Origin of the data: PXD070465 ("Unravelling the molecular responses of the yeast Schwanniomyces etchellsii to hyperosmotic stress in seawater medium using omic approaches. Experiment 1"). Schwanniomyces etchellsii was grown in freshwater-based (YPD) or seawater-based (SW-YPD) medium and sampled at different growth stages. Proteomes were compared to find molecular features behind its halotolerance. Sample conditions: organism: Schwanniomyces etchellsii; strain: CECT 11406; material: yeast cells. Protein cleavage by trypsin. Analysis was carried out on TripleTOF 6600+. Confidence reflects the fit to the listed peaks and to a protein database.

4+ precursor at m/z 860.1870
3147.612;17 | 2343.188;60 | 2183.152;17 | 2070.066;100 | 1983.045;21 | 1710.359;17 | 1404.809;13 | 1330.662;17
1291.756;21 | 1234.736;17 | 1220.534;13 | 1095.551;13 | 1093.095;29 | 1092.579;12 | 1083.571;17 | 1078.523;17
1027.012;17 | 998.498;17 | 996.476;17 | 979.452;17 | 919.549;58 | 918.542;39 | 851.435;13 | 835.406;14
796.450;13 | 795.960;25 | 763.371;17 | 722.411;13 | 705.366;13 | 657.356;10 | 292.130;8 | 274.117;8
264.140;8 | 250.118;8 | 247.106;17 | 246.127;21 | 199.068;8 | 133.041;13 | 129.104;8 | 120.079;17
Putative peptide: QYFNKVDTVC[+57.0215]ISDNYWLGTSKPVLTYGLR, probability 0.90
Chemical formula: C157H237N39O46S | Calculated monoisotopic mass: 3436.7126 Da | Mass error: +1.8 ppm | Backbone bonds with an ion: 12 of 28 | Residues whose order the peaks leave open: Q1-Y2, F3-T8, D13-Y15, T19-K21, P22-V23, L24-R29
Peak assignments:
ion	m/z
y18+	2070.066
y20+	2343.188
y8+	918.542
y14++	795.960
y12+	1291.756
y17+	1983.045
b8-NH3+	979.452
imm. F	120.079
b6-NH3+	763.371
b8+	996.476
y18-NH3++	1027.012
b9-NH3+	1078.523
y19-NH3++	1083.571
y11+	1234.736
y19+	2183.152
y6+	722.411
b9+	1095.551
y13+	1404.809
b2-H2O+	274.117
b2+	292.130